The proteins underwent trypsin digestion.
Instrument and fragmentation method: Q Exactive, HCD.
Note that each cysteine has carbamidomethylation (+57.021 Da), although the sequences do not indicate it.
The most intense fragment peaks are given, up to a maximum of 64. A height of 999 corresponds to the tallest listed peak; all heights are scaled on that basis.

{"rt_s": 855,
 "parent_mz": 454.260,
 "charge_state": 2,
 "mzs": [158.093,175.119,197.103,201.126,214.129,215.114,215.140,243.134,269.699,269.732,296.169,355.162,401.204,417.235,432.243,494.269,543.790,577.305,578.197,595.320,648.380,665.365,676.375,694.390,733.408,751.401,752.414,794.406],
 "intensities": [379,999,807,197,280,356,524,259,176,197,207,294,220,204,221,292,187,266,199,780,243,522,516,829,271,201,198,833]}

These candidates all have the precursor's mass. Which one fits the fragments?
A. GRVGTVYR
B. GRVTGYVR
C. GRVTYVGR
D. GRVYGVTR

Which one? C, GRVTYVGR. A count of matched b and y ions gives 5 for A, 6 for B, 8 for C and 5 for D.

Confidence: firm, 99%
Fragment assignments: y_1-NH3 158.093, y_1 175.119, b_2-NH3 197.103, b_2 214.129, y_2-NH3 215.114, b_3-NH3 296.169, y_7-NH3^2 417.235, y_4 494.269, b_5 577.305, y_5 595.320, a_6 648.380, b_6 676.375, y_6 694.390, b_7 733.408